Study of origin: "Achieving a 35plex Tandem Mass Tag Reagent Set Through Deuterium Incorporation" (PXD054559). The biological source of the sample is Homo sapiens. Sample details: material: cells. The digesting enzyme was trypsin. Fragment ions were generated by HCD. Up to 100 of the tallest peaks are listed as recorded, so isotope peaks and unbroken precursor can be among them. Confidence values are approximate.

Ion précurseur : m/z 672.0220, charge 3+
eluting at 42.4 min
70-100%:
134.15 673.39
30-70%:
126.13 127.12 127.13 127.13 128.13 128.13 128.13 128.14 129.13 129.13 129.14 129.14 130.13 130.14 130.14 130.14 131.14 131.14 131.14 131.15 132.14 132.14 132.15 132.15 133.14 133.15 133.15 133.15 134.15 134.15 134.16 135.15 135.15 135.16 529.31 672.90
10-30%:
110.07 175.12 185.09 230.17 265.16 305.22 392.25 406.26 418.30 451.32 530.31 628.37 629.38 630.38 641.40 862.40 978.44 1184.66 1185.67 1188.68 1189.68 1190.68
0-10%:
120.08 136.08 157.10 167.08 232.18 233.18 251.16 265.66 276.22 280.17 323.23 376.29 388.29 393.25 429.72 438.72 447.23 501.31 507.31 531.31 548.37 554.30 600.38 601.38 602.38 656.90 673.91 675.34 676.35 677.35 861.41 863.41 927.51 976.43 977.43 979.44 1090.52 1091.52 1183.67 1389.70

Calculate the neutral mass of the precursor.
2013.044 Da, which is the difference m/z − 1.00728 multiplied by 3.

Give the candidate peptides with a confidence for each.
[TMTpro]-SHVPSLLDADVEGQSR
Conf.: 99%

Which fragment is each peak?
H immonium: 110.07
reporter ion: 126.13
reporter ion: 127.12
reporter ion: 127.13
reporter ion: 127.13
reporter ion: 128.13
reporter ion: 128.13
reporter ion: 128.13
reporter ion: 128.14
reporter ion: 129.13
reporter ion: 129.13
reporter ion: 129.14
reporter ion: 129.14
reporter ion: 130.13
reporter ion: 130.14
reporter ion: 130.14
reporter ion: 130.14
reporter ion: 131.14
reporter ion: 131.14
reporter ion: 131.14
reporter ion: 131.15
reporter ion: 132.14
reporter ion: 132.14
reporter ion: 132.15
reporter ion: 132.15
reporter ion: 133.14
reporter ion: 133.15
reporter ion: 133.15
reporter ion: 133.15
reporter ion: 134.15
reporter ion: 134.15
reporter ion: 134.15
reporter ion: 134.16
reporter ion: 135.15
reporter ion: 135.15
reporter ion: 135.16
y1: 175.12
b2^2+: 265.16
b2^2+ isotope: 265.66
whole tag: 305.22
b1: 392.25
b1 isotope: 393.25
y4: 447.23
a2: 501.31
b2: 529.31
b2 isotope: 530.31
b2 2nd isotope: 531.31
a3: 600.38
b3: 628.37
y6: 675.34
y8: 861.41
y9: 976.43